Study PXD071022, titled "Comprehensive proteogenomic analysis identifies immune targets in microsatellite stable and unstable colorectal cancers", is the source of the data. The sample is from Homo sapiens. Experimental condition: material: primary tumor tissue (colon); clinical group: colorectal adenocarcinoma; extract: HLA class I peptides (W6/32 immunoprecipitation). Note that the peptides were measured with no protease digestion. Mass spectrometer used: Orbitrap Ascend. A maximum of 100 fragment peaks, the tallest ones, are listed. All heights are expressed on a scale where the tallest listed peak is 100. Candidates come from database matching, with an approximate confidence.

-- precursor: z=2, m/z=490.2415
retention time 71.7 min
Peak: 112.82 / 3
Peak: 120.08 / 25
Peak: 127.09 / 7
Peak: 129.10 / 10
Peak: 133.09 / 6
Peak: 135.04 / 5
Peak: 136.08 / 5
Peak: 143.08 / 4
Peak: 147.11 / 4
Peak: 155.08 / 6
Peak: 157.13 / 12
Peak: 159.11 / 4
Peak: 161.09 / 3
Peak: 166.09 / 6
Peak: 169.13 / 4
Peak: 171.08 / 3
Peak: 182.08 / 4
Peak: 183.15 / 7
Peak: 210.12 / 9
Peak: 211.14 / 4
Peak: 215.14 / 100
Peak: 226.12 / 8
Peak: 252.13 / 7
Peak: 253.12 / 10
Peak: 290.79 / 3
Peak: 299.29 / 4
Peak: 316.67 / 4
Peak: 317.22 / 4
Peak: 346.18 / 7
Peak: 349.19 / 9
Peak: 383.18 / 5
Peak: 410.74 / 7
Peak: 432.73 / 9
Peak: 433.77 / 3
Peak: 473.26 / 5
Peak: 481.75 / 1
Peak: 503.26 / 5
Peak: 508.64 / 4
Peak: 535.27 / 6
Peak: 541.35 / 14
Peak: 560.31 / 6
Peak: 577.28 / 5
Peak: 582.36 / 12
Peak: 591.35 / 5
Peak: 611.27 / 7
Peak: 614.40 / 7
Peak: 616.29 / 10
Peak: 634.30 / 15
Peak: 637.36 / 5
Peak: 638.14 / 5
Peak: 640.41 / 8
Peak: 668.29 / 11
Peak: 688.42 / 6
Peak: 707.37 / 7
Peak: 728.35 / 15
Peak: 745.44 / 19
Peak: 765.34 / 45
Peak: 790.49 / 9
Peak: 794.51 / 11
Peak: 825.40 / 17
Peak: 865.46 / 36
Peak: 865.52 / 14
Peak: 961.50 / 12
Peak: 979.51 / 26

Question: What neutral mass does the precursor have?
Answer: Neutral mass: 978.468 Da; formula: (m/z − 1.00728) × 2.

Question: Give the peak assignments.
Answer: 215.14 y2, 765.34 b8, 825.40 y8, 728.35 y7, 634.30 b7, 616.29 b7-H2O, 349.19 b4, 127.09 a2, 611.27 internal-PPPGMM, 252.13 b3, 346.18 y3, 155.08 b2, 577.28 internal-PPPPGM, 383.18 internal-PPGM, 503.26 b6

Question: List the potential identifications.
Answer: GPPPPGMMPV
Certainty: secure, 99%

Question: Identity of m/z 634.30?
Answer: m/z 634.30 = b7; the first 7 residues (GPPPPGM), charge 1+.

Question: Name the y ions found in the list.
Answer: y2, y3, y7 and y8.

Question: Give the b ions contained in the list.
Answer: b2, b3, b4, b6, b7 and b8.

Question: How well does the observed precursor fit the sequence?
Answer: The error is +1.8 ppm relative to the theoretical m/z of 490.2406.